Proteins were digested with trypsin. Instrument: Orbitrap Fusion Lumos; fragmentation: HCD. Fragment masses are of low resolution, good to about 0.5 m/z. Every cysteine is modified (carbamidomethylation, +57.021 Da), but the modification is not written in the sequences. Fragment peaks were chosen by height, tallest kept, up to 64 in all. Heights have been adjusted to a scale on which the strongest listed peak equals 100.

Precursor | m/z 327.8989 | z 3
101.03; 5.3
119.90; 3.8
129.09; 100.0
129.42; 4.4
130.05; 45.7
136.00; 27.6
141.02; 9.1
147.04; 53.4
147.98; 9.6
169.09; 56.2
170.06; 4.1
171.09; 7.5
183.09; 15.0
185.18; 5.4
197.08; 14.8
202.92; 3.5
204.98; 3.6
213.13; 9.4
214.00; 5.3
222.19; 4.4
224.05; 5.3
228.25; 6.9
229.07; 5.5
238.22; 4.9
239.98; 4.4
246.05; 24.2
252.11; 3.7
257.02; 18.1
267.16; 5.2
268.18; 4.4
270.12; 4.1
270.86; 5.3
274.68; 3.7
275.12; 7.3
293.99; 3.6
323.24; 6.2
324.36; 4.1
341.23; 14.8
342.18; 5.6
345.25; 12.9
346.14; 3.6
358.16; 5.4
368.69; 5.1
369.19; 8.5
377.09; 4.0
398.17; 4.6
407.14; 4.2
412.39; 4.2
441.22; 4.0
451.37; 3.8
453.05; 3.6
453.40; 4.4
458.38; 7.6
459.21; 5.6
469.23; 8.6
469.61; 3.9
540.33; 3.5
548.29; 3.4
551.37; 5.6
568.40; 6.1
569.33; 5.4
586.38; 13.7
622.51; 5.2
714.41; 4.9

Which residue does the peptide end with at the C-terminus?
Lysine, written K.

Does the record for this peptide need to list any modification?
No, there is none to report.

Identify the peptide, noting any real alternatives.
#1 APVKKLVVK 99%

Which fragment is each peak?
129.09 y1-18, 169.09 b2, 147.04 y1, 246.05 y2, 586.38 y5, 345.25 y3, 213.13 b6^3, 141.02 a2, 369.19 b7^2, 458.38 y4, 714.41 y6

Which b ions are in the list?
b2, b6 and b7.

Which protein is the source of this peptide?
Large ribosomal subunit protein eL22 (RPL22, P35268), residues 2 to 10.

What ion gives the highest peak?
Peak m/z 129.09 -> y1-18: the last residue (K), charge 1+ after loss of water.